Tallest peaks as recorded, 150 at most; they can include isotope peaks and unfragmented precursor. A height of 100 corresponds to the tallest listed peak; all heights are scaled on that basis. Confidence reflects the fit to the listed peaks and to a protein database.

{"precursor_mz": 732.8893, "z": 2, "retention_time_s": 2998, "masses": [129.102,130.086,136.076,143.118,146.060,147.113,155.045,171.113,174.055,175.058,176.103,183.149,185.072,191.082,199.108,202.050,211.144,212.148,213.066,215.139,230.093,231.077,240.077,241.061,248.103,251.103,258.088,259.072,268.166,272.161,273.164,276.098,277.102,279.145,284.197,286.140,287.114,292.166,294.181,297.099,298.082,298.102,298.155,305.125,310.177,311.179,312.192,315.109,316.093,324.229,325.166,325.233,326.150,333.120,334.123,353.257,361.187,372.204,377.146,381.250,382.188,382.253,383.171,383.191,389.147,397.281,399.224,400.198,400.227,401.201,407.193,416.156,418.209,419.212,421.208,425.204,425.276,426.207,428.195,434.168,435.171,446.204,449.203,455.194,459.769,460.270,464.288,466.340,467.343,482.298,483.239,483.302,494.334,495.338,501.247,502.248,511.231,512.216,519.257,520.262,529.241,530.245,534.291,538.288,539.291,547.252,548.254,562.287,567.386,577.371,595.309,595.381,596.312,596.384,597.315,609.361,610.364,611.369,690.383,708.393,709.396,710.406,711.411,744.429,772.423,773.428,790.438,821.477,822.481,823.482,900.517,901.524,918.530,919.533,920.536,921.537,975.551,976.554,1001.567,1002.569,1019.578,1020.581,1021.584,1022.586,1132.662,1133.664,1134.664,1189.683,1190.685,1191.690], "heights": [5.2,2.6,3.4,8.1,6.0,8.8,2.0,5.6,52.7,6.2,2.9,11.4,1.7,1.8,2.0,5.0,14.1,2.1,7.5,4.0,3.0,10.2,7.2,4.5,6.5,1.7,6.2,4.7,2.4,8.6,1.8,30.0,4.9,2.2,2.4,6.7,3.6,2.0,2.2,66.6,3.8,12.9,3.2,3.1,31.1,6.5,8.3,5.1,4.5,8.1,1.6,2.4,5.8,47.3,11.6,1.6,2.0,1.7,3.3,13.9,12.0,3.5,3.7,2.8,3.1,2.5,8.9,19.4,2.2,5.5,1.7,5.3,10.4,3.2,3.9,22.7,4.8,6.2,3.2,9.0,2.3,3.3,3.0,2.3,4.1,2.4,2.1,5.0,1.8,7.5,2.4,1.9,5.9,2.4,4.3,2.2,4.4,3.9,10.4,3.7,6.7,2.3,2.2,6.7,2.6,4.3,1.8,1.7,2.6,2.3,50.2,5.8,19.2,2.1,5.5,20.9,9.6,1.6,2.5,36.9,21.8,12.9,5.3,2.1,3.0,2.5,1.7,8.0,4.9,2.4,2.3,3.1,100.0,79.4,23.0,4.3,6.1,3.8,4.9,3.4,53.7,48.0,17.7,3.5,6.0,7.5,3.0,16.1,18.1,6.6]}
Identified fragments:
y1 147.113
y2 310.177
y3 425.204
y4 538.288
y5 595.309
y6 708.393
y7 821.477
y8 918.530
y8^2+ 459.769
y9 1019.578
y10 1132.662
y11 1189.683
b2 276.098
b3 333.120
b4 446.204
b5 547.252
y1-18 129.102
y1-17 130.086
y2-18 292.166
y3-18 407.193
y6-18 690.383
y8-18 900.517
y9-18 1001.567
b2-18 258.088
b3-18 315.109
b4-18 428.195
b5-18 529.241
a2 248.103
a3 305.125
a4 418.209
a5 519.257
int. GI-28 143.118
int. GI 171.113
int. PI-28 183.149
int. TP 199.108
int. PI 211.144
int. IT 215.139
int. GIT 272.161
int. IIG 284.197
int. GID 286.140
int. ITP-18 294.181
int. ITP 312.192
int. PII 324.229
int. PIIG 381.250
int. IIGI 397.281
int. IGID 399.224
int. ITPI 425.276
int. GIDY 449.203
int. PIIGI 494.334
int. PIIGID 609.361
imm(Y) 136.076
int. PI iso1 212.148
int. GIT iso1 273.164
b2 iso1 277.102
y2 iso1 311.179
int. PII iso1 325.233
b3 iso1 334.123
int. PIIG iso1 382.253
int. IGID iso1 400.227
a4 iso1 419.212
y3 iso1 426.207
y8^2+ iso1 460.270
int. PIIGI iso1 495.338
a5 iso1 520.262
b5-18 iso1 530.245
y4 iso1 539.291
b5 iso1 548.254
y5 iso1 596.312
y5 iso2 597.315
int. PIIGID iso1 610.364
int. PIIGID iso2 611.369
y6 iso1 709.396
y6 iso2 710.406
y6 iso3 711.411
y7 iso1 822.481
y7 iso2 823.482
y8 iso1 919.533
y8 iso2 920.536
y8 iso3 921.537
y9-18 iso1 1002.569
y9 iso1 1020.581
y9 iso2 1021.584
y9 iso3 1022.586
y10 iso1 1133.664
y10 iso2 1134.664
y11 iso1 1190.685
y11 iso2 1191.690
Sequence: GW(diox)GITPIIGIDYK [good]
Modified residues: dioxidation on W2; Molecular formula: C69H105N15O20; Error: -1.4 ppm; Share of listed intensity explained: 73%; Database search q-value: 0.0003

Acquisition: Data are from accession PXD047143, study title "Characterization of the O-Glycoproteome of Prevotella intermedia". Organism of origin: Prevotella intermedia ATCC 25611 = DSM 20706. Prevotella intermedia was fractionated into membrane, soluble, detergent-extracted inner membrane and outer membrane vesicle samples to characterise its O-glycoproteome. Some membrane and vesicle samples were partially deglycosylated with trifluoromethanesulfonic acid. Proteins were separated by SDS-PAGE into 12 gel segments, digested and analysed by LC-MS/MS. Recorded for this sample: strain: ATCC 25611. Proteins were digested with trypsin. Measurements were performed with Orbitrap Fusion Lumos as the instrument.